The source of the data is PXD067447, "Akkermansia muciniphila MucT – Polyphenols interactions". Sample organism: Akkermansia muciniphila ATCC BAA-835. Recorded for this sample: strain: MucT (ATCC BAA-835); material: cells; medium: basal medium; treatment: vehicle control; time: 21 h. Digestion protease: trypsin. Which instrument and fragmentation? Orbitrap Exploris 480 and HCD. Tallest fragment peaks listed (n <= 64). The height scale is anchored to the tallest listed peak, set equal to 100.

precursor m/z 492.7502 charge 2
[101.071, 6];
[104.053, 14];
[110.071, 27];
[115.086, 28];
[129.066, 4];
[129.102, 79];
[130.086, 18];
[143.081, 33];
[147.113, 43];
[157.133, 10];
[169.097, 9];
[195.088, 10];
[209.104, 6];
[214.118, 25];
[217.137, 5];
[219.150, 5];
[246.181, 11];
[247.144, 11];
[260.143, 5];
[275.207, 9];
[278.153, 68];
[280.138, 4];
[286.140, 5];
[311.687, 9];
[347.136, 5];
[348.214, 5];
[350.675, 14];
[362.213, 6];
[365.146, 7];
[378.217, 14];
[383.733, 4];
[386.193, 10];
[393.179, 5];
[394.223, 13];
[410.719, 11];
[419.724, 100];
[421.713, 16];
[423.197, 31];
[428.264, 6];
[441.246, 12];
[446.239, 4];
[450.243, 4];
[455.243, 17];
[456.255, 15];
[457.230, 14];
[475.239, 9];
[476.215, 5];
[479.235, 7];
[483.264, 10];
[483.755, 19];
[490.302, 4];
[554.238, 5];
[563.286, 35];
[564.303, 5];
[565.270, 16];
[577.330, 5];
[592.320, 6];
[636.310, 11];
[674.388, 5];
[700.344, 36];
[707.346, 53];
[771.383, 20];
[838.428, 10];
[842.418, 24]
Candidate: AAAAHGLDMK
Est. probability: 99%
Chemical formula: C41H69N13O13S; Theoretical neutral mass: 983.4859 Da; Bonds covered: 9 of 9; Neutral mass: 983.486 Da; Order not fixed by the main ion series: none
Peak assignments: 147.11 = y1 | 278.15 = y2 | 393.18 = y3 | 563.29 = y5 | 700.34 = y6 | 350.68 = y6^2 | 771.38 = y7 | 386.19 = y7^2 | 842.42 = y8 | 421.71 = y8^2 | 457.23 = y9^2 | 143.08 = b2 | 214.12 = b3 | 479.24 = b6 | 592.32 = b7 | 707.35 = b8 | 129.10 = y1-18 | 130.09 = y1-17 | 260.14 = y2-18 | 115.09 = a2 | 195.09 = internal HG | 209.10 = internal AH | 280.14 = internal AAH | 286.14 = internal GLD | 423.20 = internal HGLD | 104.05 = M immonium | 110.07 = H immonium